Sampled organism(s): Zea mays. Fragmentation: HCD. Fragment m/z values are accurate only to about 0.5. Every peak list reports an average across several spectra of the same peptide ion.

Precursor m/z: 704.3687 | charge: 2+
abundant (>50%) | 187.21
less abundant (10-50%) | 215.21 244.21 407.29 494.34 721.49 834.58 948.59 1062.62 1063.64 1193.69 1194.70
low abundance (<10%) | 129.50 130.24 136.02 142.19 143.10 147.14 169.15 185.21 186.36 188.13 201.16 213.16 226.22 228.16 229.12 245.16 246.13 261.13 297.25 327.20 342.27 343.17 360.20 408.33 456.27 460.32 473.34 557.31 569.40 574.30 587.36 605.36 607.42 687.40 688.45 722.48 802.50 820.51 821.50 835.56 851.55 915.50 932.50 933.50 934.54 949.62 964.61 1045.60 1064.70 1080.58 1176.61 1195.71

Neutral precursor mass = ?
1406.723 Da, i.e. (m/z − 1.00728) × 2.

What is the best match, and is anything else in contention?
{"TIMNNLNLSYPK": 0.99}

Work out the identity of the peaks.
187.21: a2
244.21: y2
1193.69: y10
215.21: b2
1062.62: y9
721.49: y6
1194.70: y10 isotope
948.59: y8
494.34: y4
407.29: y3
1063.64: y9 isotope
834.58: y7
226.22: y2-H2O
607.42: y5
147.14: y1
1176.61: y10-NH3
1045.60: y9-NH3
949.62: y8 isotope
722.48: y6 isotope
460.32: b4
835.56: y7 isotope
557.31: b5-NH3
574.30: b5
687.40: b6
408.33: y3 isotope
130.24: y1-NH3